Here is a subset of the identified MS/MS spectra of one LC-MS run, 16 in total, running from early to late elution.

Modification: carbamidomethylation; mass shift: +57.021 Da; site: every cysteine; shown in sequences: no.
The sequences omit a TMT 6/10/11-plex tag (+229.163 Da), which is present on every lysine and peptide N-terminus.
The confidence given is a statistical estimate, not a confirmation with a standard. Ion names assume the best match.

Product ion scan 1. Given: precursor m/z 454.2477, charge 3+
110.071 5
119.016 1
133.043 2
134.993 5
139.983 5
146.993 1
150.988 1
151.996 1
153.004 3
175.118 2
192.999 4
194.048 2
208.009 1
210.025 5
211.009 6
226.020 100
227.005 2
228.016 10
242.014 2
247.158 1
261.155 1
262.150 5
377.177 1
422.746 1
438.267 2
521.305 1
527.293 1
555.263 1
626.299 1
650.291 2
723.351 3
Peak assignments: 175.12: y(1) +R, 555.26: y(4) +HQD, 626.30: y(5) +A, 723.35: y(6) +P, 438.27: b(2) +AH, 521.31: b(3)-H2O, 261.16: b(3)-H2O++, 527.29: b(8)-H2O++, 110.07: immonium H
Call: AHTVPAHQDR, 90%
Molecular formula: C55[13C]4H94N19[15N]O17 | Calculated monoisotopic mass: 1359.7210 Da

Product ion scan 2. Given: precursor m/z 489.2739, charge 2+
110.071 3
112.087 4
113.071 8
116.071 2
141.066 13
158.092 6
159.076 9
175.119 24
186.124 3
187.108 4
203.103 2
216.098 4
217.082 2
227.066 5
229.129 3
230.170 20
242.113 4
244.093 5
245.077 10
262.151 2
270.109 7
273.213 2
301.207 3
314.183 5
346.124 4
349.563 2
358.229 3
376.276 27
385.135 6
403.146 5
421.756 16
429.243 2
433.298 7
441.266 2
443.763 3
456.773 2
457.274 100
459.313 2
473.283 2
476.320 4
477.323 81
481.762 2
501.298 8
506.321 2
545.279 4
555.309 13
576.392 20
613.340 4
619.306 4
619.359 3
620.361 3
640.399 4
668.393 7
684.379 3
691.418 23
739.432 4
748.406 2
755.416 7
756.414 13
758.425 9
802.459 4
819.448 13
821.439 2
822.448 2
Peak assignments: 175.12: y(1) +R, 473.28: y(4) +NIA, 301.21: b(1) +A, 358.23: b(2) +G, 619.31: b(4) +M[Oxidation]N, 158.09: y(1)-NH3, 229.13: y(2)-NH3, 613.34: y(6)-CH4SO, 441.27: b(3)-CH4SO, 555.31: b(4)-CH4SO, 668.39: b(5)-CH4SO, 739.43: b(6)-CH4SO, 273.21: a(1), 457.27: parent-CH4SO++, 112.09: immonium R-NH3, 230.17: cleaved tag
Call: AGM[Oxidation]NIAR, 90%
Molecular formula: C37[13C]4H73N12[15N]O12S | Calculated monoisotopic mass: 976.5327 Da

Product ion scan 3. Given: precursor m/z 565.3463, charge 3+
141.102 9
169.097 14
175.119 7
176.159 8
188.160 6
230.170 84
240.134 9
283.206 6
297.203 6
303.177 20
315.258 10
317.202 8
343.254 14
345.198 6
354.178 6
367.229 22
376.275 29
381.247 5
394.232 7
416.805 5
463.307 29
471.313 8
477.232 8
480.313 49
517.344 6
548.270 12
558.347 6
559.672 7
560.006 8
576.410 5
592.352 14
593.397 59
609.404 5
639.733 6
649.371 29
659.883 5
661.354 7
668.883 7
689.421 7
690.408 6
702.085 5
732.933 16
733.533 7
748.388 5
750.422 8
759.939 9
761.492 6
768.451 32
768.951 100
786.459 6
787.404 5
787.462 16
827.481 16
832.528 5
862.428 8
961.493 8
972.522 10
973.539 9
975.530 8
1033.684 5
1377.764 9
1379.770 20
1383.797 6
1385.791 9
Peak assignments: 376.28: y(1) +K, 733.53: y(2) +K, 416.81: y(3)++ +V, 1033.68: y(5) +SN, 517.34: y(5)++, 609.40: y(7)++ +AL, 689.42: y(8)++ +C, 317.20: b(1) +S, 477.23: b(2) +C, 548.27: b(3) +A, 661.35: b(4) +L, 748.39: b(5) +S, 862.43: b(6) +N, 961.49: b(7) +V, 659.88: b(8)++ +K, 559.67: parent-NH3+++, 230.17: cleaved tag, 560.01: parent-NH3+++ M+1
Call: SCALSNVKK, 90%
Molecular formula: C65[13C]12H135N16[15N]3O20S | Calculated monoisotopic mass: 1693.0165 Da
Probably co-isolated: HLIPAANTGESK (3+, m/z 566.00): 463.31: y(2), 480.31: b(2), 592.35: y(3), 593.40: b(3), 649.37: y(4), 750.42: y(5), 761.49: b(5), 832.53: b(6)

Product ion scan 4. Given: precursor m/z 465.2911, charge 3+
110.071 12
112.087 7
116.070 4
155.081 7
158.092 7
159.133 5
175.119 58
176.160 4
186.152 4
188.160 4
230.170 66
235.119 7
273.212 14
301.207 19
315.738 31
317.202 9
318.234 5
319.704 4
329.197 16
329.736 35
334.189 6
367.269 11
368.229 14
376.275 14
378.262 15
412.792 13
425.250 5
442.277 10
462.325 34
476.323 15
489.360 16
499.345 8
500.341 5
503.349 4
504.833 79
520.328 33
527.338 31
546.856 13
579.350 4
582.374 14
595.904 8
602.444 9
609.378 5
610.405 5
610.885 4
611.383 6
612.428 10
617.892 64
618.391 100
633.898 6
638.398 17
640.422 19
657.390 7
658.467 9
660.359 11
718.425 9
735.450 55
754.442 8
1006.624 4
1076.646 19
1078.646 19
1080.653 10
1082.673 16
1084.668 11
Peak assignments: 376.28: y(1) +K, 520.33: y(3) +GS, 657.39: y(4) +H, 329.20: y(4)++, 754.44: y(5) +P, 317.20: b(1) +S, 527.34: b(3) +PL, 640.42: b(4) +I, 499.35: a(3), 612.43: a(4), 110.07: immonium H, 230.17: cleaved tag
Call: SPLIPHGSK, 90%
Molecular formula: C58[13C]8H110N14[15N]2O16 | Calculated monoisotopic mass: 1392.8495 Da

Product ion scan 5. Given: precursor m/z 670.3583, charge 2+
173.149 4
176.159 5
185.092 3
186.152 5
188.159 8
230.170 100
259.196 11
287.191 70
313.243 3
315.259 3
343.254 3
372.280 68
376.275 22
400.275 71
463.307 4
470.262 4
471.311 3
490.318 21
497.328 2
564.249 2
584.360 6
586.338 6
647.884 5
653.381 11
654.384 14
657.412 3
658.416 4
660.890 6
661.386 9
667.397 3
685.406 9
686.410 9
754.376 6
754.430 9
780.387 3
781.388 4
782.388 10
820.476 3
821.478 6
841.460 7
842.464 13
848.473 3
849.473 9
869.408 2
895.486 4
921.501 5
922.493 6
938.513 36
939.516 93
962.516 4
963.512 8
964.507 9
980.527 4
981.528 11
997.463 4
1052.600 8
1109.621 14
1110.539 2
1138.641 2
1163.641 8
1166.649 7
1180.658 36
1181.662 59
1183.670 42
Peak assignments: 376.28: y(1) +K, 463.31: y(2) +S, 754.38: y(4) +CM, 869.41: y(5) +D, 997.46: y(6) +Q, 343.25: b(1) +L, 471.31: b(2) +Q, 586.34: b(3) +D, 315.26: a(1), 230.17: cleaved tag
Call: LQDCMSK, 90%
Molecular formula: C50[13C]8H100N12[15N]2O17S2 | Calculated monoisotopic mass: 1338.7041 Da
Probably co-isolated: GLPSTYNK (2+, m/z 669.39): 400.28: b(2), 490.32: y(2), 497.33: b(3), 584.36: b(4), 653.38: y(3), 685.41: b(5), 754.43: y(4), 841.46: y(5), 848.47: b(6), 938.51: y(6), 962.52: b(7)

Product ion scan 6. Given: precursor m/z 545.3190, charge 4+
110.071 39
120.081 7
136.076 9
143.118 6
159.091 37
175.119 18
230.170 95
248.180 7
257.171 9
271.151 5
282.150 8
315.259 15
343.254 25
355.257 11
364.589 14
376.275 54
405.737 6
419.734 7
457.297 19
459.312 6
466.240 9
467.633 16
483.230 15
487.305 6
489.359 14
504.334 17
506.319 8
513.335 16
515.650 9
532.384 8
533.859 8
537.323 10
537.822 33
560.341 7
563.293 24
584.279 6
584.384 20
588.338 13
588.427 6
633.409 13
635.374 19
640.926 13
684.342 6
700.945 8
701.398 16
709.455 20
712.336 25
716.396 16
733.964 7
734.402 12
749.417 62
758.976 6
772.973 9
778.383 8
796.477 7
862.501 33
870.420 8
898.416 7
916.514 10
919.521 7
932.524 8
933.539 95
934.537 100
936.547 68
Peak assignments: 175.12: y(1) +R, 466.24: y(4) +YGA, 563.29: y(5) +P, 282.15: y(5)++, 778.38: y(8) +GSA, 364.59: b(3)+++ +KKF, 700.95: b(6)++ +PPD, 467.63: b(6)+++, 772.97: b(8)++ +GS, 515.65: b(8)+++, 120.08: immonium F, 136.08: immonium Y, 230.17: cleaved tag
Call: KKFPPDGSAPYGAR, 90%
Molecular formula: C92[13C]12H163N22[15N]3O25 | Calculated monoisotopic mass: 2177.2566 Da

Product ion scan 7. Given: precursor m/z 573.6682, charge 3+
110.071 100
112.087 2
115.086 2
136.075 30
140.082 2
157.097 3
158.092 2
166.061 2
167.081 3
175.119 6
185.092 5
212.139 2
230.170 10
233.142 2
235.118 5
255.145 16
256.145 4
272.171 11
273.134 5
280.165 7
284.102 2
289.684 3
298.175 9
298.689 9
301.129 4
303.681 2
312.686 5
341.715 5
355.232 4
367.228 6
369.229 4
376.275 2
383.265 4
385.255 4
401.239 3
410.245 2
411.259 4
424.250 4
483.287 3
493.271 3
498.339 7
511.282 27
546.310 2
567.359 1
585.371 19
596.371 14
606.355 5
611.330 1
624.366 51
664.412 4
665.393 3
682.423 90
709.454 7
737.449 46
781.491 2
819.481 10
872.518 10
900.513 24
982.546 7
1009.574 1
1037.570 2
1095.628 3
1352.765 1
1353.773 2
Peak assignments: 175.12: y(1) +R, 272.17: y(2) +P, 385.26: y(3) +L, 498.34: y(4) +L, 585.37: y(5) +S, 682.42: y(6) +P, 341.72: y(6)++, 819.48: y(7) +H, 410.25: y(7)++, 982.55: y(8) +Y, 1095.63: y(9) +I, 1352.77: y(12) +GSI, 367.23: b(1) +H, 424.25: b(2) +G, 511.28: b(3) +S, 256.15: b(3)++, 624.37: b(4) +I, 312.69: b(4)++, 737.45: b(5) +I, 369.23: b(5)++, 900.51: b(6) +Y, 1037.57: b(7) +H, 611.33: b(9)++ +PS, 158.09: y(1)-NH3, 255.15: y(2)-NH3, 567.36: y(5)-H2O, 664.41: y(6)-H2O, 665.39: y(6)-NH3, 401.24: y(7)-H2O++, 493.27: b(3)-H2O, 606.36: b(4)-H2O, 303.68: b(4)-H2O++, 483.29: a(3), 596.37: a(4), 709.45: a(5), 872.52: a(6), 1009.57: a(7), 157.10: internal-PS-CO, 167.08: internal-PS-H2O, 185.09: internal-PS, 235.12: internal-HP, 273.13: internal-YH-CO, 280.17: internal-PSL-H2O, 298.18: internal-PSL, 301.13: internal-YH, 411.26: internal-PSLL, 110.07: immonium H, 112.09: immonium R-NH3, 136.08: immonium Y, 230.17: cleaved tag, 1353.77: y(12) M+1
Call: HGSIIYHPSLLPR, 99%
Molecular formula: C77[13C]4H128N21[15N]O19 | Calculated monoisotopic mass: 1717.9831 Da

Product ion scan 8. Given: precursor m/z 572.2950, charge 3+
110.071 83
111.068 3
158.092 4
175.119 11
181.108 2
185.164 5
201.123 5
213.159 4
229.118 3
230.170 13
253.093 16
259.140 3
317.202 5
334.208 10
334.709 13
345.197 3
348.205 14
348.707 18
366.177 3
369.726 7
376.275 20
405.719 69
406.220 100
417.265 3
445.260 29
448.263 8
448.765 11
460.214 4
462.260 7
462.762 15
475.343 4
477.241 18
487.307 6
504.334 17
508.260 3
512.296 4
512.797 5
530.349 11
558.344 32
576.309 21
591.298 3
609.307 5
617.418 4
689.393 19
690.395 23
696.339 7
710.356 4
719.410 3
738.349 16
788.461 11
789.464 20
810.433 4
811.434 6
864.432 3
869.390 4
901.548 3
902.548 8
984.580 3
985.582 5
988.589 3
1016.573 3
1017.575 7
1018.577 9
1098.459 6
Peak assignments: 376.28: y(1) +K, 504.33: y(2) +Q, 617.42: y(3) +L, 345.20: b(1) +D, 508.26: b(2) +Y, 609.31: b(3) +T, 738.35: b(4) +E, 869.39: b(5) +M, 1098.46: b(7) +ND, 487.31: y(2)-NH3, 591.30: b(3)-H2O, 317.20: a(1), 710.36: a(4), 230.17: cleaved tag
Call: DYTEMNDLQK, 90%
Molecular formula: C68[13C]8H121N15[15N]2O25S | Calculated monoisotopic mass: 1713.8649 Da
Probably co-isolated: SQIHDIVLVGGSTR (3+, m/z 570.99): 175.12: y(1), 445.26: b(2), 477.24: y(5), 558.34: b(3), 576.31: y(6), 689.39: y(7), 788.46: y(8), 810.43: b(5), 901.55: y(9), 1016.57: y(10)

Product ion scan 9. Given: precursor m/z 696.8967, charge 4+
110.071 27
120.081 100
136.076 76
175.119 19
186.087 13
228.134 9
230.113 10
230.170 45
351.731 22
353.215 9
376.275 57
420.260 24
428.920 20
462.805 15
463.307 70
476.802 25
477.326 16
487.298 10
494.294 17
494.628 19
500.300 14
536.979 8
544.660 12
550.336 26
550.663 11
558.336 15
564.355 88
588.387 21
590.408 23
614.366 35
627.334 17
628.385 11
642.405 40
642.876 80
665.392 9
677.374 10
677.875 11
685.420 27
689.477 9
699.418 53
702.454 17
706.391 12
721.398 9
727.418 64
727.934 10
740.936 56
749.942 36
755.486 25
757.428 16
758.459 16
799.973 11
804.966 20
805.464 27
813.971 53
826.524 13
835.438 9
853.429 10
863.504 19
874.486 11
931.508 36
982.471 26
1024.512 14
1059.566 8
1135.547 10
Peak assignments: 376.28: y(1) +K, 463.31: y(2) +S, 564.36: y(3) +T, 727.42: y(4) +Y, 874.49: y(5) +F, 931.51: y(6) +G, 1059.57: y(7) +Q, 702.45: b(2) +KD, 351.73: b(2)++, 420.26: b(3)++ +H, 476.80: b(4)++ +I, 550.34: b(5)++ +F, 614.37: b(6)++ +Q, 642.88: b(7)++ +G, 428.92: b(7)+++, 699.42: b(8)++ +L, 749.94: b(9)++ +T, 500.30: b(9)+++, 813.97: b(10)++ +Q, 863.50: b(11)++ +V, 740.94: b(9)-H2O++, 804.97: b(10)-H2O++, 805.46: b(10)-NH3++, 186.09: internal-QG, 228.13: internal-QV, 230.11: internal-TQ, 110.07: immonium H, 120.08: immonium F, 136.08: immonium Y, 230.17: cleaved tag
Call: KDHIFQGLTQVQGFYTSK, 99%
Molecular formula: C120[13C]12H205N28[15N]3O34 | Calculated monoisotopic mass: 2783.5579 Da

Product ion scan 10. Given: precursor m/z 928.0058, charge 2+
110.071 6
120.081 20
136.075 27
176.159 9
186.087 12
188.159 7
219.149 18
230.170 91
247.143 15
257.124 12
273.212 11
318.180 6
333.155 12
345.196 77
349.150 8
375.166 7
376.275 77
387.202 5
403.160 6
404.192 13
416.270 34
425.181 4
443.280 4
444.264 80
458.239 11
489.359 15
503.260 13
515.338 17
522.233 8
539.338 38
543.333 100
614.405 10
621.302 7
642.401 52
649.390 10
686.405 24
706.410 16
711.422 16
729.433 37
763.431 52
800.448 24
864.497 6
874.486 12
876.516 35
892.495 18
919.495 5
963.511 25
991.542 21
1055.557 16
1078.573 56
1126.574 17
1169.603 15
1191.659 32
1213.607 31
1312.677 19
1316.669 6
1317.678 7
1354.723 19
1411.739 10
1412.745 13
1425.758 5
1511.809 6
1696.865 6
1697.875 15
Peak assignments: 376.28: y(1) +K, 539.34: y(2) +Y, 686.41: y(3) +F, 800.45: y(4) +N, 963.51: y(5) +Y, 1126.57: y(6) +Y, 1213.61: y(7) +S, 1312.68: y(8) +V, 1411.74: y(9) +V, 345.20: b(1) +D, 444.26: b(2) +V, 543.33: b(3) +V, 642.40: b(4) +V, 729.43: b(5) +S, 892.50: b(6) +Y, 1055.56: b(7) +Y, 1169.60: b(8) +N, 1316.67: b(9) +F, 711.42: b(5)-H2O, 874.49: b(6)-H2O, 416.27: a(2), 515.34: a(3), 614.41: a(4), 864.50: a(6), 919.50: parent-NH3++, 425.18: internal-YNF, 120.08: immonium F, 136.08: immonium Y, 230.17: cleaved tag, 1317.68: b(9) M+1, 1412.75: y(9) M+1
Call: DVVVSYYNFYK, 99%
Molecular formula: C84[13C]8H133N15[15N]2O23 | Calculated monoisotopic mass: 1853.9969 Da

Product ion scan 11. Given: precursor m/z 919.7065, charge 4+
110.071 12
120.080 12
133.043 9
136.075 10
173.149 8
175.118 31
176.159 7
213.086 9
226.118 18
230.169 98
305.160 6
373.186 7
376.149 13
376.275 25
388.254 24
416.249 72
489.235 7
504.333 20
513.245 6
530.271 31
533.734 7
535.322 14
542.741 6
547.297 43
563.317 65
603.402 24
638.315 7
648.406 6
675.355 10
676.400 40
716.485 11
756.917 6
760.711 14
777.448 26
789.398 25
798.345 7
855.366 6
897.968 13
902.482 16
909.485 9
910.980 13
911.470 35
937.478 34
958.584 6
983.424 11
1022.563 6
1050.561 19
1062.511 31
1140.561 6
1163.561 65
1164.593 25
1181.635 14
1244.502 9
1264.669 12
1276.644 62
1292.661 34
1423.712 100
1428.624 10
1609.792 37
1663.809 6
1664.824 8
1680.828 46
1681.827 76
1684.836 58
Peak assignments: 376.28: y(1) +K, 504.33: y(2) +Q, 603.40: y(3) +V, 716.49: y(4) +I, 958.58: y(6) +NQ, 638.32: b(3) +YMN, 798.35: b(4) +C, 855.37: b(5) +G, 983.42: b(6) +Q, 1244.50: b(8) +TC, 1428.62: b(10) +IA, 133.04: immonium C(cam), 136.08: immonium Y, 230.17: cleaved tag
Call: YMNCGQTCIAPDYILCEASLQNQIVQK, 90%
Molecular formula: C152[13C]8H257N39[15N]2O49S4 | Calculated monoisotopic mass: 3674.7971 Da
Probably co-isolated: WFLTCINQPQFR (2+, m/z 919.98): 175.12: y(1), 547.30: y(4), 563.32: b(2), 675.36: y(5), 676.40: b(3), 777.45: b(4), 789.40: y(6), 902.48: y(7), 937.48: b(5), 1050.56: b(6), 1062.51: y(8), 1163.56: y(9), 1276.64: y(10), 1292.66: b(8), 1423.71: y(11)

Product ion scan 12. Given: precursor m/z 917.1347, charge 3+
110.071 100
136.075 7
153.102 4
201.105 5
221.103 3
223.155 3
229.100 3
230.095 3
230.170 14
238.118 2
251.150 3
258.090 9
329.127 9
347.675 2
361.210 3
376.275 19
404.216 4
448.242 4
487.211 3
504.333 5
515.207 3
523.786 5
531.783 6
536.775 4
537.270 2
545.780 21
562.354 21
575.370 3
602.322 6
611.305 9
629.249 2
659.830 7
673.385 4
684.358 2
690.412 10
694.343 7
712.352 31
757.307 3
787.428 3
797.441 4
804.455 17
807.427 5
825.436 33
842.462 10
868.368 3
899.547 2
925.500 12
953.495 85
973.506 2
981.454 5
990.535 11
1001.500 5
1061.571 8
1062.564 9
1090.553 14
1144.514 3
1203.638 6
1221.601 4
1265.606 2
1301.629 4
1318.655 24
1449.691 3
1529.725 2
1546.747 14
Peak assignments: 376.28: y(1) +K, 562.35: y(2) +W, 690.41: y(3) +Q, 804.46: y(4) +N, 990.54: y(5) +W, 1061.57: y(6) +A, 1221.60: y(7) +C, 1318.66: y(8) +P, 659.83: y(8)++, 1449.69: y(9) +M, 1546.75: y(10) +P, 361.21: b(1) +M, 448.24: b(2) +S, 611.31: b(3) +Y, 712.35: b(4) +T, 825.44: b(5) +L, 953.50: b(6) +Q, 1090.55: b(7) +H, 545.78: b(7)++, 1203.64: b(8) +L, 602.32: b(8)++, 673.39: y(3)-NH3, 787.43: y(4)-NH3, 973.51: y(5)-NH3, 1301.63: y(8)-NH3, 1529.73: y(10)-NH3, 694.34: b(4)-H2O, 807.43: b(5)-H2O, 536.78: b(7)-H2O++, 537.27: b(7)-NH3++, 684.36: a(4), 797.44: a(5), 925.50: a(6), 1062.56: a(7), 201.11: internal-PM-CO, 223.16: internal-HL-CO, 229.10: internal-PM, 230.10: internal-PC-CO, 251.15: internal-HL, 258.09: internal-PC, 329.13: internal-PCA, 515.21: internal-PCAW, 629.25: internal-PCAWN, 757.31: internal-PCAWNQ, 110.07: immonium H, 136.08: immonium Y, 230.17: cleaved tag
Call: MSYTLQHLPMPCAWNQWK, 99%
Molecular formula: C120[13C]8H191N29[15N]2O30S3 | Calculated monoisotopic mass: 2748.3744 Da

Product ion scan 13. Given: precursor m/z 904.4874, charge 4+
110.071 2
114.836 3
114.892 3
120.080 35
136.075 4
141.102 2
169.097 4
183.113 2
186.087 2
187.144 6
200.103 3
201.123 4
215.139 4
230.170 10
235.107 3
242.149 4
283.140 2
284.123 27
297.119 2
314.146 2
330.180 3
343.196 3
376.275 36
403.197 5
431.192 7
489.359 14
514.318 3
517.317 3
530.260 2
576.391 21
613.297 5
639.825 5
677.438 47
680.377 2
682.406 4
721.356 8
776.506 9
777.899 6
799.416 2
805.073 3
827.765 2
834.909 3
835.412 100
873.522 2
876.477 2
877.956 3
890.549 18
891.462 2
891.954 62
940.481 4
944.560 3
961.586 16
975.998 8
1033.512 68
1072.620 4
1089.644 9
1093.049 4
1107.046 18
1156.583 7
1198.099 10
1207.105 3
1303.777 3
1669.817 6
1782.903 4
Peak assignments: 376.28: y(1) +K, 489.36: y(2) +I, 576.39: y(3) +S, 677.44: y(4) +T, 776.51: y(5) +V, 890.55: y(6) +N, 961.59: y(7) +A, 1089.64: y(8) +Q, 1303.78: y(10) +TL, 517.32: b(3) +SSI, 680.38: b(4) +Y, 639.83: b(10)++, 721.36: b(11)++ +Y, 777.90: b(12)++ +I, 1669.82: b(13) +D, 835.41: b(13)++, 1782.90: b(14) +I, 891.95: b(14)++, 940.48: b(15)++ +P, 976.00: b(16)++ +A, 1033.51: b(17)++ +D, 1107.05: b(18)++ +F, 1156.58: b(19)++ +V, 1207.11: b(20)++ +T, 873.52: y(6)-NH3, 944.56: y(7)-NH3, 1072.62: y(8)-NH3, 876.48: b(6)-NH3, 1198.10: b(20)-H2O++, 141.10: internal-PA-CO, 169.10: internal-PA, 183.11: internal-SI-H2O, 186.09: internal-AN, 187.14: internal-TL-CO, 200.10: internal-QA, 201.12: internal-SI, 215.14: internal-TL, 242.15: internal-LQ, 284.12: internal-PAD, 314.15: internal-QAN, 343.20: internal-TLQ, 431.19: internal-PADF, 530.26: internal-PADFV, 120.08: immonium F, 136.08: immonium Y, 230.17: cleaved tag
Call: SSIYGRPGACYIDIPADFVTLQANVTSIK, 99%
Molecular formula: C157[13C]8H262N38[15N]2O48S | Calculated monoisotopic mass: 3613.9220 Da

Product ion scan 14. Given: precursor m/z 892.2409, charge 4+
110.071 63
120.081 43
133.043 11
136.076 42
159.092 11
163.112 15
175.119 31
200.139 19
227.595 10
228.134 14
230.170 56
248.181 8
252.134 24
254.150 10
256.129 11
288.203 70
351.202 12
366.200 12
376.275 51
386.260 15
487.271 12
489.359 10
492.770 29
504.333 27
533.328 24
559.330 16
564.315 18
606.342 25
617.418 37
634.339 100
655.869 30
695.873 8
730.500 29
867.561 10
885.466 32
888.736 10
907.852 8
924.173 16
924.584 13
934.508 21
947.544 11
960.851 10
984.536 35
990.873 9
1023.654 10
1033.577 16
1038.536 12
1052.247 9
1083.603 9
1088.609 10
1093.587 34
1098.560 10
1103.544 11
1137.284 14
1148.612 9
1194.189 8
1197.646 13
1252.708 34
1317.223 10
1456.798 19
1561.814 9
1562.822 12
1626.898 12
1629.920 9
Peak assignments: 175.12: y(1) +R, 288.20: y(2) +I, 695.87: y(10)++, 559.33: b(3) +TLD, 934.51: b(6) +FID, 1033.58: b(7) +V, 1088.61: b(15)++, 1093.59: b(23)+++, 120.08: immonium F, 230.17: cleaved tag
Call: TLDFIDVLLLSKDEDGKELSDEDIR, 90%
Molecular formula: C149[13C]12H264N33[15N]3O53 | Calculated monoisotopic mass: 3564.9383 Da

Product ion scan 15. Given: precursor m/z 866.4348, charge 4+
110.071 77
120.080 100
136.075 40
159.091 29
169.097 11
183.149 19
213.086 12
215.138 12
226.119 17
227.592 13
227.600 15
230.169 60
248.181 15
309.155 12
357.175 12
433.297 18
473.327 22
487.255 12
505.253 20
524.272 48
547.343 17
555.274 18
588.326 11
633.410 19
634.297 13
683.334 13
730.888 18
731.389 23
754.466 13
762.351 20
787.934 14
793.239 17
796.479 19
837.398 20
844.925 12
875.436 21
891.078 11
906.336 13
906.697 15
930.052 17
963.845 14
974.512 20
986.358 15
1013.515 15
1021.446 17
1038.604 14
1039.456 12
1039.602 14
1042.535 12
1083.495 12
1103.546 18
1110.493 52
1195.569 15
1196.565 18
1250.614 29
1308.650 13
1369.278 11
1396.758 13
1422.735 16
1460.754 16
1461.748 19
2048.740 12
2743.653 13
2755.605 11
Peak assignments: 505.25: y(4), 634.30: y(5) +E, 762.35: y(6) +Q, 875.44: y(7) +I, 974.51: y(8) +V, 1103.55: y(9) +E, 1250.61: y(10) +F, 1460.75: y(12) +PL, 524.27: b(2) +MY, 837.40: b(5) +PTD, 1039.46: b(7) +DS, 1110.49: b(8) +A, 1021.45: b(7)-H2O, 226.12: internal-PAG, 357.18: internal-LDQ, 487.26: internal-PLFE, 555.27: internal-PAGTLD, 120.08: immonium F, 136.08: immonium Y, 230.17: cleaved tag, 1461.75: y(12) M+1
Call: MYPTDDSAPLPAGTLDQPLFEVIQEAMQR, 90%
Molecular formula: C150[13C]4H241N36[15N]O49S2 | Calculated monoisotopic mass: 3461.7050 Da
Probably co-isolated: FGIICMEDLIHEIYTVGK (3+, m/z 866.14): 433.30: y(2), 547.34: b(3), 633.41: y(4), 796.48: y(5), 1038.60: y(7), 1195.57: b(8), 1308.65: b(9)

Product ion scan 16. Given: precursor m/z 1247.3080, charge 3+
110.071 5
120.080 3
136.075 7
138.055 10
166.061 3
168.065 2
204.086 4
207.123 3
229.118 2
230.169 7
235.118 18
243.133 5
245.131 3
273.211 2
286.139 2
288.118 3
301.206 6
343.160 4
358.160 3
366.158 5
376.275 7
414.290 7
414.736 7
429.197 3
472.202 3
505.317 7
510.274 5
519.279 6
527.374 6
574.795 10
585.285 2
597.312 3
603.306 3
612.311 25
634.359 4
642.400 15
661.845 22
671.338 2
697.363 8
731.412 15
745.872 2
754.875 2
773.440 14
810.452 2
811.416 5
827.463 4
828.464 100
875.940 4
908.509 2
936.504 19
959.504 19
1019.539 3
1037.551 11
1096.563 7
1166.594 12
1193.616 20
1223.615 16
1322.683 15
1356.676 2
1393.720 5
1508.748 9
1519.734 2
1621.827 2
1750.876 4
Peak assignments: 376.28: y(1) +K, 505.32: y(2) +E, 634.36: y(3) +E, 731.41: y(4) +P, 828.46: y(5) +P, 414.74: y(5)++, 959.50: y(6) +M, 1096.56: y(7) +H, 1193.62: y(8) +P, 597.31: y(8)++, 1356.68: y(9) +Y, 1519.73: y(10) +Y, 301.21: b(1) +A, 414.29: b(2) +I, 527.37: b(3) +I, 642.40: b(4) +D, 773.44: b(5) +M, 936.50: b(6) +Y, 1037.55: b(7) +T, 1166.59: b(8) +E, 1223.62: b(9) +G, 1322.68: b(10) +V, 1393.72: b(11) +A, 1508.75: b(12) +D, 1621.83: b(13) +L, 1750.88: b(14) +E, 810.45: y(5)-H2O, 1019.54: b(7)-H2O, 273.21: a(1), 908.51: a(6), 207.12: internal-PH-CO, 229.12: internal-ID, 235.12: internal-PH, 243.13: internal-LE, 245.13: internal-IM, 286.14: internal-EGV, 288.12: internal-TEG, 343.16: internal-GVAD, 358.16: internal-DLE, 366.16: internal-PHM, 429.20: internal-ADLE, 110.07: immonium H, 136.08: immonium Y, 230.17: cleaved tag
Call: AIIDMYTEGVADLEIMILYYPHMPPEEK, 99%
Molecular formula: C166[13C]8H269N33[15N]2O49S3 | Calculated monoisotopic mass: 3738.9005 Da

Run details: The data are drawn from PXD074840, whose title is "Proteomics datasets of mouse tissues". Sample species: Mus musculus. Recorded for this sample: strain: C57BL/6N; sex: male and female mixed in TMT set. Digestion of the proteins employed trypsin. How were the spectra acquired? On Orbitrap Exploris 240, using HCD.